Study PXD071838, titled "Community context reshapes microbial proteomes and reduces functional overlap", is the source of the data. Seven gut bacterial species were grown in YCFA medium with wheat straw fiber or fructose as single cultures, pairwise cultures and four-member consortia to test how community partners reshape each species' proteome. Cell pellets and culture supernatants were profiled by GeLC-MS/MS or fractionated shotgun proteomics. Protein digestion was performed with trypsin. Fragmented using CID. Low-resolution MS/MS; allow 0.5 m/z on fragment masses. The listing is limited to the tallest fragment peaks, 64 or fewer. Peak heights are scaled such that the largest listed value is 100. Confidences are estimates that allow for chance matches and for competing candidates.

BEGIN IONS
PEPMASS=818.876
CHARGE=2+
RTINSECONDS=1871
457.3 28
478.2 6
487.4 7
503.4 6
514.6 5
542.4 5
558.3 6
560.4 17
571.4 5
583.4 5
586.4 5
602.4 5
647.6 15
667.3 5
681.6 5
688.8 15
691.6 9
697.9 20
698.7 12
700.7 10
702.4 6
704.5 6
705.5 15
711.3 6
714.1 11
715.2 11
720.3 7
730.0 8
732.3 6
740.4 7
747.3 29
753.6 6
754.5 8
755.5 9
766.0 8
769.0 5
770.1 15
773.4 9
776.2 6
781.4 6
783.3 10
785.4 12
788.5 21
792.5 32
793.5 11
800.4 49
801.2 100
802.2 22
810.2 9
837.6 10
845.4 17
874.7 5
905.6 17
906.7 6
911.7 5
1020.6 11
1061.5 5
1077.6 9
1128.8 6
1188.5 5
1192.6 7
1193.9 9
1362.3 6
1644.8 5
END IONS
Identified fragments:
y4: 457.3
y5 +T: 558.3
y6 +M[+15.9949]: 705.5
y7 +S: 792.5
y8 +I: 905.6
y9 +D: 1020.6
y10 +G: 1077.6
y11 +N[+0.9840]: 1192.6
y12++ +T: 647.6
y13++ +T: 697.9
b5: 560.4
b7 +GD: 732.3
b8 +I: 845.4
b5-H2O: 542.4
b10-H2O: 1061.5
a7: 704.5
precursor-H2O++: 810.2
y7 M+1: 793.5
y8 M+1: 906.7
Top candidate: IETTN[+0.9840]GDISM[+15.9949]TPGQR [firm]
Bonds covered: 10 of 14
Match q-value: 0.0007
Protein match: ATPase components of ABC transporters with duplicated ATPase domains (SAMN02745229_00952, A0A1M5W8L7)
Residues: 51-65
Organism: Butyrivibrio fibrisolvens